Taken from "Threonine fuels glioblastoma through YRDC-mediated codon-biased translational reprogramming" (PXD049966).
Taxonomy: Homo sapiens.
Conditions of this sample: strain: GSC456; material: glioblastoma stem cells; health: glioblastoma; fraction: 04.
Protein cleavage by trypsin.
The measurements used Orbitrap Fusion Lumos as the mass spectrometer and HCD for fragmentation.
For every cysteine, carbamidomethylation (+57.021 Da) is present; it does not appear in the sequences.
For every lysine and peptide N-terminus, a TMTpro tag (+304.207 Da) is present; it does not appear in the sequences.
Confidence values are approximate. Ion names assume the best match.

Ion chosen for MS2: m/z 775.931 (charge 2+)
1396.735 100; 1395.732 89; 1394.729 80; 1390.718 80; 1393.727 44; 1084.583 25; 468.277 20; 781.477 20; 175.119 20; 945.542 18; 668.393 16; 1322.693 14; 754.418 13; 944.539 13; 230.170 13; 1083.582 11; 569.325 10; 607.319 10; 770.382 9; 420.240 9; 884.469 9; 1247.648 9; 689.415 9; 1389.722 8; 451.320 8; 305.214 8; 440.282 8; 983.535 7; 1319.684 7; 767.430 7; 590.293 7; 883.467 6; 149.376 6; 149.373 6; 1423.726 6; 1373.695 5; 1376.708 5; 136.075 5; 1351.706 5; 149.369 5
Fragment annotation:
175.119 y1+ +R
607.319 y5+
770.382 y6+ +Y
883.467 y7+ +I
1083.582 y9+ +TV
468.277 b1+ +Y
569.325 b2+ +T
668.393 b3+ +V
781.477 b4+ +I
944.539 b5+ +Y
590.293 y5-NH3+
440.282 a1+
136.075 immonium Y
305.214 whole tag
Assignment: YTVIYPYTAR
Confidence: 99%
Alternative assignments: none in contention
PTMs: only the fixed ones
Theoretical neutral mass: 1549.8465 Da
Bond coverage: 6 of 9
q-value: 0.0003
Protein match: SH3 and PX domain-containing protein 2B (SH3PXD2B, A1X283)
Protein positions: 226-235
Organism: Homo sapiens
Observed mass: 1549.847 Da
Stretches of unproven order: P6-A9